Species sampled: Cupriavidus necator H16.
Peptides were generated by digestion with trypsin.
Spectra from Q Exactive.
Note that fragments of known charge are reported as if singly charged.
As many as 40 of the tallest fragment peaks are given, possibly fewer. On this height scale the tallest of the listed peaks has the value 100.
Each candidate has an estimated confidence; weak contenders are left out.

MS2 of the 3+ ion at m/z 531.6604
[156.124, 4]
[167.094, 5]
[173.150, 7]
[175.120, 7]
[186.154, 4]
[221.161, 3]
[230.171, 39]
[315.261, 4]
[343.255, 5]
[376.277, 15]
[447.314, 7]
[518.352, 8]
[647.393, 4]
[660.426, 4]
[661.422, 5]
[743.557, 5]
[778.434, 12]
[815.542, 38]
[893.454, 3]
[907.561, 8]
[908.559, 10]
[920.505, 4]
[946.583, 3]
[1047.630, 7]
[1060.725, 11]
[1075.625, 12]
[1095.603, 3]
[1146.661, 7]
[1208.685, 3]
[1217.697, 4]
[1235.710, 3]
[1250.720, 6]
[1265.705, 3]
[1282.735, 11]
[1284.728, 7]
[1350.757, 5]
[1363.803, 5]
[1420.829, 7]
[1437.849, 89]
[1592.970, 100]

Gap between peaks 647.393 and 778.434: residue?
The difference is 131.041, which corresponds to methionine (M), residue mass 131.040.

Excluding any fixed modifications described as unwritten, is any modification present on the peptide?
Yes, it bears a TMT 6/10/11-plex tag on the N-terminus, a TMT 6/10/11-plex tag on K2 and a TMT 6/10/11-plex tag on K8.

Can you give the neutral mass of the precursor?
1591.959 Da = 3 × (m/z − 1.00728).

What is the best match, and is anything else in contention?
[+229.1629]-LK[+229.1629]DMEAAK[+229.1629]
P(correct): 0.99
Runners-up: -

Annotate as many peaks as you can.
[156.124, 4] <?>
[167.094, 5] <?>
[173.150, 7] <?>
[175.120, 7] <?>
[186.154, 4] <?>
[221.161, 3] <?>
[230.171, 39] <whole tag>
[315.261, 4] <a1>
[343.255, 5] <b1>
[376.277, 15] <y1>
[447.314, 7] <y2>
[518.352, 8] <y3>
[647.393, 4] <y4>
[660.426, 4] <?>
[661.422, 5] <?>
[743.557, 5] <?>
[778.434, 12] <y5>
[815.542, 38] <b3>
[893.454, 3] <y6>
[907.561, 8] <?>
[908.559, 10] <?>
[920.505, 4] <?>
[946.583, 3] <b4>
[1047.630, 7] <a5>
[1060.725, 11] <?>
[1075.625, 12] <b5>
[1095.603, 3] <?>
[1146.661, 7] <b6>
[1208.685, 3] <?>
[1217.697, 4] <b7>
[1235.710, 3] <?>
[1250.720, 6] <y7>
[1265.705, 3] <?>
[1282.735, 11] <?>
[1284.728, 7] <?>
[1350.757, 5] <?>
[1363.803, 5] <?>
[1420.829, 7] <?>
[1437.849, 89] <?>
[1592.970, 100] <parent>

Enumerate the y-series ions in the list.
y1, y2, y3, y4, y5, y6 and y7.

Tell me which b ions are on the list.
b1, b3, b4, b5, b6 and b7.